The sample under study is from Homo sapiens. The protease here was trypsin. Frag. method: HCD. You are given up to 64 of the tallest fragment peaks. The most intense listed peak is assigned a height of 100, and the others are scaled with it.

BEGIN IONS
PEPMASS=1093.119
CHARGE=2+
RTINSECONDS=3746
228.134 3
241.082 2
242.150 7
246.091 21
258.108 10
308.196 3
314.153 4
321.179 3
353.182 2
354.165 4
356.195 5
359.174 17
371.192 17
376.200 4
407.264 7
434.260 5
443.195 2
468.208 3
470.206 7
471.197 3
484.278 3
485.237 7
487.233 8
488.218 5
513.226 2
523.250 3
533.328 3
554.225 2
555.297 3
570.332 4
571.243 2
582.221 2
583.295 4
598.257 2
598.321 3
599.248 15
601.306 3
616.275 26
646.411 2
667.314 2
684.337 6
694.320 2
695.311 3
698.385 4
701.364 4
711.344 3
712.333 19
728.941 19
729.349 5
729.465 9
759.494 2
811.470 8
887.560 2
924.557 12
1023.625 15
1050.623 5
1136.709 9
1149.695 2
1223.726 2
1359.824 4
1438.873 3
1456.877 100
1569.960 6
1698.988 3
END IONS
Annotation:
ion	m/z
y3	321.179
y4	434.260
y5	533.328
y6	646.411
y7	759.494
y8	887.560
y9	1050.623
y10	1149.695
y12	1359.824
y13	1456.877
y13++	728.941
y14	1569.960
y15	1698.988
b2	246.091
b3	359.174
b4	487.233
b5	616.275
y13-H2O	1438.873
b4-NH3	470.206
b5-NH3	599.248
b6-H2O	711.344
b6-NH3	712.333
int(NL)	228.134
int(LQ)	242.150
int(QE)	258.108
int(IPP)	308.196
int(LQE-H2O)	353.182
int(NLQ)	356.195
int(LQE)	371.192
int(PPLV)	407.264
int(LQEI)	484.278
int(NLQE)	485.237
int(PPLVY)	570.332
int(PPLVYQ)	698.385
Proposed sequence: MNLQEIPPLVYQLLVLSSK (prob. 99%)
Elemental formula: C101H169N23O28S; Monoisotopic mass: 2184.2228 Da; Matched intensity: 73%; Bond coverage: 14 of 18; Protein match: Fanconi anemia group I protein (FANCI, Q9NVI1); Species: Homo sapiens; Precursor neutral mass: 2184.223 Da; Order not fixed by the main ion series: M1-N2, P8-L9, S17-K19